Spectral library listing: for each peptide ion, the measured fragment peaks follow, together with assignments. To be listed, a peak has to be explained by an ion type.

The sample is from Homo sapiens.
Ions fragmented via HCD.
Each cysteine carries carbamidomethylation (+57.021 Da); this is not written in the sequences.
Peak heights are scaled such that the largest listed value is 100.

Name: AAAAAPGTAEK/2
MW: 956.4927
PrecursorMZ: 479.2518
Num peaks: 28
70.07 10 immonium P
74.06 6 immonium T
115.09 51 a2
129.10 9 y1-H2O
143.08 96 b2
147.11 7 y1
169.10 26 internal AP
214.12 62 b3
240.13 12 internal AAP
256.13 6 internal PGT
257.16 8 a4
276.15 3 y2
285.15 29 b4
301.66 21 y6²⁺
311.17 9 internal AAAP
327.17 6 internal APGT
328.19 6 a5
337.18 6 y7²⁺
347.19 6 y3
356.19 3 b5
456.21 7 internal PGTAE
505.26 7 y5
584.30 7 y6-H2O
602.31 100 y6
655.34 3 y7-H2O
673.35 33 y7
744.38 26 y8
815.42 24 y9
Estimated probability: 99%

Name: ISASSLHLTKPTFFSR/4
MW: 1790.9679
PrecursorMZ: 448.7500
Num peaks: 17
110.07 34 immonium H
120.08 40 immonium F
173.13 24 a2
175.12 24 y1
377.70 40 y6²⁺
409.22 22 y3
411.90 23 y10³⁺
425.22 30 internal SSLH
556.29 42 y4
617.35 43 y10²⁺
657.34 41 y5
752.41 21 y13-NH3²⁺
754.39 89 y6
760.92 73 y13²⁺
761.42 100 y13²⁺ iso1
983.54 41 y8
1096.61 26 y9
Estimated probability: 99%

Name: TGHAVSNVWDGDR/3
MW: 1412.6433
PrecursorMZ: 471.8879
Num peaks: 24
110.07 8 immonium H
158.09 7 y1-NH3
159.09 68 immonium W
175.12 48 y1
202.08 6 internal SN
209.10 6 internal HA
268.14 8 a3
296.13 12 b3
316.13 25 y5-NH3²⁺
325.65 4 b7-NH3²⁺
339.18 4 a4
347.17 100 y3
367.17 16 b4
438.24 5 a5
445.17 5 y4-NH3
462.19 75 y4
466.24 20 b5
535.26 5 b6-H2O
553.27 5 b6
639.32 5 a7
648.27 69 y5
667.31 37 b7
749.35 5 b8-NH3
766.38 17 b8
Estimated probability: 99%